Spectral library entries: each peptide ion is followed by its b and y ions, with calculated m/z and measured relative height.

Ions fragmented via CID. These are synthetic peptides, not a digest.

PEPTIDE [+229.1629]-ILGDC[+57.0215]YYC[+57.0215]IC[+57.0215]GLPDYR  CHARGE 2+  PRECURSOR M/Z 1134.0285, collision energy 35
add_peak(1929.875, 100) <b14>
add_peak(1639.670, 87) <y12>
add_peak(628.387, 83) <b4>
add_peak(338.182, 66) <y2>
add_peak(1717.795, 66) <b12>
add_peak(880.398, 35) <y7>
add_peak(1924.803, 35) <y15>
add_peak(1387.659, 31) <b9>
add_peak(550.262, 28) <y4>
add_peak(1274.575, 28) <b8>
add_peak(1316.576, 28) <y10>
add_peak(1811.719, 27) <y14>
add_peak(951.481, 25) <b6>
add_peak(1153.513, 24) <y9>
add_peak(1114.544, 23) <b7>
add_peak(788.417, 21) <b5>
add_peak(1604.711, 18) <b11>
add_peak(456.338, 17) <b2>
add_peak(1547.689, 17) <b10>
add_peak(993.482, 15) <y8>
add_peak(343.254, 14) <b1>
add_peak(1479.640, 14) <y11>
add_peak(720.367, 13) <y6>
add_peak(513.360, 10) <b3>
add_peak(663.346, 8) <y5>
add_peak(820.339, 7) <y12^2>
add_peak(740.323, 6) <y11^2>
add_peak(877.852, 6) <y13^2>
add_peak(962.905, 6) <y15^2>
add_peak(1754.697, 6) <y13>
add_peak(577.260, 4) <y9^2>
add_peak(906.363, 4) <y14^2>

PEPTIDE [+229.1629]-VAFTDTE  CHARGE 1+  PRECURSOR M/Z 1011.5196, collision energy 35
add_peak(763.419, 100) <b5>
add_peak(864.466, 21) <b6>
add_peak(547.344, 19) <b3>
add_peak(400.276, 13) <b2>
add_peak(648.392, 13) <b4>
add_peak(329.239, 9) <b1>
add_peak(683.288, 2) <y6>

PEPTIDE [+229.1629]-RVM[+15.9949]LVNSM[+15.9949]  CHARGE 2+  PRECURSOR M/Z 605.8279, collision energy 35
add_peak(523.305, 100) <b7^2>
add_peak(479.789, 86) <b6^2>
add_peak(844.528, 71) <b5>
add_peak(422.767, 43) <b5^2>
add_peak(958.571, 43) <b6>
add_peak(253.085, 29) <y2>
add_peak(367.128, 29) <y3>
add_peak(579.281, 29) <y5>
add_peak(1045.603, 29) <b7>
add_peak(386.271, 14) <b1>
add_peak(466.197, 14) <y4>
add_peak(485.340, 14) <b2>
add_peak(632.375, 14) <b3>
add_peak(745.459, 14) <b4>

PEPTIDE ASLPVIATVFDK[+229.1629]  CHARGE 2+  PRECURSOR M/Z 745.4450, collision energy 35
add_peak(638.371, 100) <y3>
add_peak(609.868, 94) <y9^2>
add_peak(376.276, 50) <y1>
add_peak(838.487, 36) <y5>
add_peak(909.524, 34) <y6>
add_peak(1331.814, 28) <y10>
add_peak(491.303, 23) <y2>
add_peak(666.410, 19) <y10^2>
add_peak(709.926, 18) <y11^2>
add_peak(852.519, 18) <b9>
add_peak(1114.614, 14) <b11>
add_peak(1022.608, 13) <y7>
add_peak(999.587, 11) <b10>
add_peak(581.366, 9) <b6>
add_peak(652.403, 9) <b7>
add_peak(272.160, 6) <b3>
add_peak(1218.729, 6) <y9>
add_peak(468.282, 4) <b5>
add_peak(753.451, 4) <b8>
add_peak(455.266, 3) <y6^2>
add_peak(561.342, 3) <y8^2>
add_peak(1121.677, 2) <y8>

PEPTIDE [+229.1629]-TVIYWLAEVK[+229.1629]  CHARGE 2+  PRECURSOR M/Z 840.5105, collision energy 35
add_peak(675.424, 100) <y4>
add_peak(1137.651, 96) <y7>
add_peak(706.434, 94) <b4>
add_peak(543.370, 85) <b3>
add_peak(974.587, 80) <y6>
add_peak(788.508, 71) <y5>
add_peak(1005.597, 67) <b6>
add_peak(892.513, 61) <b5>
add_peak(430.286, 60) <b2>
add_peak(475.344, 58) <y2>
add_peak(376.276, 55) <y1>
add_peak(1205.677, 55) <b8>
add_peak(1250.735, 47) <y8>
add_peak(604.387, 44) <y3>
add_peak(1076.634, 37) <b7>
add_peak(1304.745, 28) <b9>
add_peak(331.218, 27) <b1>
add_peak(1349.803, 20) <y9>
add_peak(569.329, 3) <y7^2>

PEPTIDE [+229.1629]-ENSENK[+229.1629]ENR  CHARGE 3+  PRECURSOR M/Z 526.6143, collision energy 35
add_peak(645.341, 100) <b7^2>
add_peak(702.362, 45) <b8^2>
add_peak(289.162, 29) <y2>
add_peak(445.256, 27) <y5^2>
add_peak(689.330, 15) <b4>
add_peak(580.819, 14) <b6^2>
add_peak(610.315, 11) <y8^2>
add_peak(473.256, 7) <b2>
add_peak(175.119, 6) <y1>
add_peak(509.778, 6) <y6^2>
add_peak(359.213, 5) <b1>
add_peak(560.288, 5) <b3>
add_peak(553.294, 3) <y7^2>
add_peak(388.235, 2) <y4^2>
add_peak(418.204, 2) <y3>
add_peak(803.373, 2) <b5>

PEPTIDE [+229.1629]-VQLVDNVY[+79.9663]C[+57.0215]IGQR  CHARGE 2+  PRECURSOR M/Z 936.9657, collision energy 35
add_peak(784.477, 100) <b5>
add_peak(1089.455, 86) <y8>
add_peak(669.450, 30) <b4>
add_peak(1204.482, 30) <y9>
add_peak(570.381, 28) <b3>
add_peak(457.297, 26) <b2>
add_peak(898.520, 25) <b6>
add_peak(329.239, 18) <b1>
add_peak(1303.550, 18) <y10>
add_peak(876.343, 15) <y6>
add_peak(997.588, 14) <b7>
add_peak(1416.634, 12) <y11>
add_peak(975.412, 9) <y7>
add_peak(1240.618, 9) <b8>
add_peak(360.199, 8) <y3>
add_peak(633.314, 8) <y5>
add_peak(1513.732, 8) <b10>
add_peak(1698.812, 6) <b12>
add_peak(1400.648, 5) <b9>
add_peak(473.283, 4) <y4>
add_peak(772.850, 3) <y12^2>
add_peak(1570.754, 3) <b11>
add_peak(545.231, 2) <y8^2>
add_peak(708.821, 2) <y11^2>
add_peak(303.178, 1) <y2>
add_peak(438.675, 1) <y6^2>
add_peak(652.279, 1) <y10^2>

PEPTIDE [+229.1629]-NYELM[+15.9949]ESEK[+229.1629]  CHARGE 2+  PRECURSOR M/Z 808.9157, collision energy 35
add_peak(592.350, 100) <y3>
add_peak(636.319, 92) <b3>
add_peak(376.276, 56) <y1>
add_peak(749.403, 52) <b4>
add_peak(981.512, 48) <y6>
add_peak(1025.481, 44) <b6>
add_peak(721.393, 41) <y4>
add_peak(1241.556, 31) <b8>
add_peak(344.213, 26) <b1>
add_peak(507.276, 26) <b2>
add_peak(868.428, 22) <y5>
add_peak(1110.555, 22) <y7>
add_peak(1273.618, 21) <y8>
add_peak(637.313, 19) <y8^2>
add_peak(896.439, 18) <b5>
add_peak(505.318, 16) <y2>
add_peak(1112.513, 10) <b7>

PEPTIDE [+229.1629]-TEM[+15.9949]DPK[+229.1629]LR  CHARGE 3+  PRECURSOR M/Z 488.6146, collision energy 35
add_peak(371.760, 100) <y4^2>
add_peak(722.323, 16) <b4>
add_peak(645.461, 2) <y3>
add_peak(175.119, 1) <y1>
add_peak(460.260, 1) <b2>
add_peak(588.820, 1) <b6^2>

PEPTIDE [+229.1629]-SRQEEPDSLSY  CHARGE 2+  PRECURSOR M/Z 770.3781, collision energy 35
add_peak(536.267, 100) <b7^2>
add_peak(679.841, 30) <b10^2>
add_peak(579.783, 20) <b8^2>
add_peak(859.447, 20) <b5>
add_peak(636.325, 19) <b9^2>
add_peak(430.227, 10) <b5^2>
add_peak(681.309, 9) <y6>
add_peak(730.405, 9) <b4>
add_peak(1071.527, 5) <b7>
add_peak(478.754, 4) <b6^2>
add_peak(1271.643, 4) <b9>
add_peak(1158.559, 3) <b8>
add_peak(269.113, 2) <y2>
add_peak(473.303, 2) <b2>
add_peak(601.362, 2) <b3>
add_peak(584.256, 1) <y5>
add_peak(810.352, 1) <y7>

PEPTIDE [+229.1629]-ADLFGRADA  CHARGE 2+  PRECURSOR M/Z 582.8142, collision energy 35
add_peak(538.290, 100) <b8^2>
add_peak(416.234, 31) <b2>
add_peak(749.394, 29) <y7>
add_peak(445.258, 17) <b6^2>
add_peak(676.387, 11) <b4>
add_peak(489.242, 10) <y5>
add_peak(529.318, 10) <b3>
add_peak(480.777, 7) <b7^2>
add_peak(733.408, 4) <b5>
add_peak(864.421, 4) <y8>
add_peak(301.207, 3) <b1>
add_peak(636.310, 3) <y6>
add_peak(318.659, 1) <y6^2>
add_peak(432.220, 1) <y4>

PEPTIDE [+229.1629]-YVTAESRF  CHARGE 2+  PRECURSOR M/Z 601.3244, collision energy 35
add_peak(793.429, 100) <b5>
add_peak(409.219, 86) <y3>
add_peak(518.785, 44) <b7^2>
add_peak(393.234, 15) <b1>
add_peak(809.415, 14) <y7>
add_peak(492.302, 13) <b2>
add_peak(593.350, 13) <b3>
add_peak(664.387, 13) <b4>
add_peak(710.347, 9) <y6>
add_peak(880.461, 6) <b6>
add_peak(305.153, 5) <y5^2>
add_peak(538.262, 2) <y4>
add_peak(609.299, 2) <y5>
add_peak(355.677, 1) <y6^2>

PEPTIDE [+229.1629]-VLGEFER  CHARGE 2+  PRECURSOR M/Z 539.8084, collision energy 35
add_peak(628.387, 100) <b4>
add_peak(451.230, 78) <y3>
add_peak(904.498, 78) <b6>
add_peak(750.378, 54) <y6>
add_peak(775.455, 41) <b5>
add_peak(580.273, 35) <y4>
add_peak(175.119, 30) <y1>
add_peak(329.239, 27) <b1>
add_peak(637.294, 24) <y5>
add_peak(442.323, 22) <b2>
add_peak(499.344, 14) <b3>

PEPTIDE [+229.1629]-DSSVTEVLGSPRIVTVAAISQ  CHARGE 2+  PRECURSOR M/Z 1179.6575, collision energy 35
add_peak(1006.565, 100) <b18^2>
add_peak(1063.107, 66) <b19^2>
add_peak(971.046, 42) <b17^2>
add_peak(1106.623, 37) <b20^2>
add_peak(947.488, 22) <b7>
add_peak(1298.743, 21) <y13>
add_peak(848.420, 20) <b6>
add_peak(1060.572, 19) <b8>
add_peak(935.528, 18) <b16^2>
add_peak(1154.689, 12) <y11>
add_peak(1411.827, 12) <y14>
add_peak(1007.563, 11) <y20^2>
add_peak(1510.895, 10) <y15>
add_peak(1117.594, 9) <b9>
add_peak(885.994, 8) <b15^2>
add_peak(1204.626, 8) <b10>
add_peak(618.330, 7) <b4>
add_peak(1241.721, 6) <y12>
add_peak(1740.985, 6) <y17>
add_peak(519.261, 5) <b3>
add_peak(719.377, 4) <b5>
add_peak(1639.938, 4) <y16>
add_peak(345.197, 3) <b1>
add_peak(1669.932, 3) <b14>
add_peak(729.393, 2) <b12^2>
add_peak(820.473, 2) <y16^2>
add_peak(835.470, 2) <b14^2>
add_peak(1870.048, 2) <b16>
add_peak(1927.086, 2) <y19>
add_peak(1941.085, 2) <b17>
add_peak(432.229, 1) <b2>
add_peak(785.936, 1) <b13^2>
add_peak(920.531, 1) <y18^2>
add_peak(1457.780, 1) <b12>
add_peak(1840.054, 1) <y18>